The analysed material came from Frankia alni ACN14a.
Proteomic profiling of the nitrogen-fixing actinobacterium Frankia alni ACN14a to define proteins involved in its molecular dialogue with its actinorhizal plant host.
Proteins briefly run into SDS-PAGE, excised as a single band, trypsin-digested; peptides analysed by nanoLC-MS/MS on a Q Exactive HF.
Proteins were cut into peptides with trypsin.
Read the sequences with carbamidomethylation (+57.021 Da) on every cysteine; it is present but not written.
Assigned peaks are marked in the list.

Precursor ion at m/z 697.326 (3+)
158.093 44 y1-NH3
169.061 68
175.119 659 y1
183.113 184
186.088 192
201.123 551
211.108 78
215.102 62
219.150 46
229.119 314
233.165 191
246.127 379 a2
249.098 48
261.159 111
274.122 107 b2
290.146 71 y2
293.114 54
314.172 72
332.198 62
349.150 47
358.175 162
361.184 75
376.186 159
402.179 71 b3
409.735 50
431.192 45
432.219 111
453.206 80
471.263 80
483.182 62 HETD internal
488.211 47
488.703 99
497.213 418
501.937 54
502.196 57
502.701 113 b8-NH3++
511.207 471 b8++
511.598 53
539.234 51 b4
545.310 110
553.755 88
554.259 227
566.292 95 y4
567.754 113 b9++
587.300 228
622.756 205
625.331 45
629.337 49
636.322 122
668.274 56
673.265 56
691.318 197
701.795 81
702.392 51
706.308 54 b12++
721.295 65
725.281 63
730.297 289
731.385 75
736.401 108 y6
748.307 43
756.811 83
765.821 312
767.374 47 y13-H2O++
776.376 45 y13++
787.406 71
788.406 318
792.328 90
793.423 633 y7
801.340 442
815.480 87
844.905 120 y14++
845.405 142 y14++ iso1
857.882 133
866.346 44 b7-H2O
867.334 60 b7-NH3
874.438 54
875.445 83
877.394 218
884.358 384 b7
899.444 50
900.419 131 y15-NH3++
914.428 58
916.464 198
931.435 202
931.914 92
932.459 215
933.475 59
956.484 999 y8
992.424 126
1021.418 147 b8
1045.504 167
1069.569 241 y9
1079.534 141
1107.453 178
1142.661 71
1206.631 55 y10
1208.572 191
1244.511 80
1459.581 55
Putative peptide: CLQHETDHLYGGLYLDR
How sure: strong
Modified residues: only the fixed ones
Formula: C91H136N26O29S
Monoisotopic mass: 2088.9687 Da
Cleavages seen: 12 of 16
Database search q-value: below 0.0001
Neutral mass: 2088.956 Da